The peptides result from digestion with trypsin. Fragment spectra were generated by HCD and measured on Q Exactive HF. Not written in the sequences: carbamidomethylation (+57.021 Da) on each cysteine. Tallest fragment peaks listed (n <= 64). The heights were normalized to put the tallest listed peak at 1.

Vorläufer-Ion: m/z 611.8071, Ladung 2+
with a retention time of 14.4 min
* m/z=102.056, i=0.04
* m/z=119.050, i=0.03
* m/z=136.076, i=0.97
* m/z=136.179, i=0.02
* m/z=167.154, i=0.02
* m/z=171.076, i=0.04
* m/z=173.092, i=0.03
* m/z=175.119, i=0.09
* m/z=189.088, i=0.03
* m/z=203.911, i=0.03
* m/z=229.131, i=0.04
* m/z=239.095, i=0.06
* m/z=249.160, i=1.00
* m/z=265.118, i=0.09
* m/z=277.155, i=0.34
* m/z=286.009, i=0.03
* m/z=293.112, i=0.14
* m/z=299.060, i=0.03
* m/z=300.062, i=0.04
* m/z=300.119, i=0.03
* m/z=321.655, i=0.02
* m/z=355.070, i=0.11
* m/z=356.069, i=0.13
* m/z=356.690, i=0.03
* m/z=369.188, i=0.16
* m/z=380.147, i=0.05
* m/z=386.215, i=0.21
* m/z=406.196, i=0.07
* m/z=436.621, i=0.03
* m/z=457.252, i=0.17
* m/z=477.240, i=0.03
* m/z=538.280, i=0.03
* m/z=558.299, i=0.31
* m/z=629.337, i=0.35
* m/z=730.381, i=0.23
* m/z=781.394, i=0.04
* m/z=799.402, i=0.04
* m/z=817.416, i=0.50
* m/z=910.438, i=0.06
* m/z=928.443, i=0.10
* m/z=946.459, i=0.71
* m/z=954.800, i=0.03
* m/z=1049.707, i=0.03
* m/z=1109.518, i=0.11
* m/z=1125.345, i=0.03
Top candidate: LYESTATAPNR
Estimated probability: 99%
Molecular formula: C52H83N15O19
Bonds covered: 9 of 10
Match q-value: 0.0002
Peaks accounted for:
* m/z=102.056, i=0.04, id=Imm-E
* m/z=119.050, i=0.03, id=n/a
* m/z=136.076, i=0.97, id=Imm-Y
* m/z=136.179, i=0.02, id=n/a
* m/z=167.154, i=0.02, id=n/a
* m/z=171.076, i=0.04, id=int(ST-H2O)
* m/z=173.092, i=0.03, id=int(TA)
* m/z=175.119, i=0.09, id=y1
* m/z=189.088, i=0.03, id=int(ST)
* m/z=203.911, i=0.03, id=n/a
* m/z=229.131, i=0.04, id=n/a
* m/z=239.095, i=0.06, id=n/a
* m/z=249.160, i=1.00, id=a2
* m/z=265.118, i=0.09, id=int(YE-CO)
* m/z=277.155, i=0.34, id=b2
* m/z=286.009, i=0.03, id=n/a
* m/z=293.112, i=0.14, id=int(YE)
* m/z=299.060, i=0.03, id=n/a
* m/z=300.062, i=0.04, id=n/a
* m/z=300.119, i=0.03, id=n/a
* m/z=321.655, i=0.02, id=n/a
* m/z=355.070, i=0.11, id=n/a
* m/z=356.069, i=0.13, id=n/a
* m/z=356.690, i=0.03, id=y7-H2O++
* m/z=369.188, i=0.16, id=y3-NH3
* m/z=380.147, i=0.05, id=int(YES)
* m/z=386.215, i=0.21, id=y3
* m/z=406.196, i=0.07, id=b3
* m/z=436.621, i=0.03, id=n/a
* m/z=457.252, i=0.17, id=y4
* m/z=477.240, i=0.03, id=n/a
* m/z=538.280, i=0.03, id=n/a
* m/z=558.299, i=0.31, id=y5
* m/z=629.337, i=0.35, id=y6
* m/z=730.381, i=0.23, id=y7
* m/z=781.394, i=0.04, id=n/a
* m/z=799.402, i=0.04, id=y8-H2O
* m/z=817.416, i=0.50, id=y8
* m/z=910.438, i=0.06, id=n/a
* m/z=928.443, i=0.10, id=y9-H2O
* m/z=946.459, i=0.71, id=y9
* m/z=954.800, i=0.03, id=n/a
* m/z=1049.707, i=0.03, id=n/a
* m/z=1109.518, i=0.11, id=y10
* m/z=1125.345, i=0.03, id=n/a